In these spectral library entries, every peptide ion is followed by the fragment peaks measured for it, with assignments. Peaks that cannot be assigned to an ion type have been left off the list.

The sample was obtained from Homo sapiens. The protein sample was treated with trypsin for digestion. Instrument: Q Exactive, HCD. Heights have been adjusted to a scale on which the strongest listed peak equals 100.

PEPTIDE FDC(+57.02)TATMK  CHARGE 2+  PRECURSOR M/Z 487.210
(84.08; 13)[immonium K-NH3] (88.04; 5)[immonium D] (120.08; 100)[immonium F] (129.10; 9)[y1-H2O] (130.09; 10)[y1-NH3]
(133.04; 9)[immonium C(cam)] (147.11; 14)[y1] (235.11; 13)[a2] (263.10; 7)[b2] (276.07; 4)[int(DC(+57.02))]
(278.15; 6)[y2] (379.20; 5)[y3] (551.28; 5)[y5] (711.31; 14)[y6] (826.34; 14)[y7]
ID confidence: 0.99